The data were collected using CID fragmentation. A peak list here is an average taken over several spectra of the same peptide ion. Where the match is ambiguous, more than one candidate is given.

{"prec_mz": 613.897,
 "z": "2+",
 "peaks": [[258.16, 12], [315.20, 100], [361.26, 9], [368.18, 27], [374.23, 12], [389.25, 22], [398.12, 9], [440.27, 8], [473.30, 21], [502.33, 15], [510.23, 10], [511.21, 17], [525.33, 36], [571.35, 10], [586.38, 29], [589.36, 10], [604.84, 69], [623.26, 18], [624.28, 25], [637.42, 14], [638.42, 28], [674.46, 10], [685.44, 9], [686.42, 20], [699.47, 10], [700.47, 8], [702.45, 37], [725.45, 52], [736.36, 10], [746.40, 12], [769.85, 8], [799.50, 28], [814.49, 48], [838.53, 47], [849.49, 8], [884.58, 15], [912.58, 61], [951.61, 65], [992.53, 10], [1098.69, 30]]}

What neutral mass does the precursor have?
1225.779 Da, obtained as 2 × (m/z − 1.00728).

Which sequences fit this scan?
1. KFLLSLPIPAK [secure, 99%]

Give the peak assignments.
- y3, 315.20
- a3, 361.26
- b3, 389.25
- b4, 502.33
- y5, 525.33
- b5-H2O, 571.35
- b5, 589.36
- y6, 638.42
- b6, 702.45
- y7, 725.45
- b7, 799.50
- y8, 838.53
- a8, 884.58
- b8, 912.58
- y9, 951.61
- y10, 1098.69

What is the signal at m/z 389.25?
The ion b3 accounts for m/z 389.25: the first 3 residues (KFL), charge 1+.

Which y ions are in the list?
y3, y5, y6, y7, y8, y9 and y10.

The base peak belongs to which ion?
At m/z 315.20: y3, corresponding to the last 3 residues (PAK), charge 1+.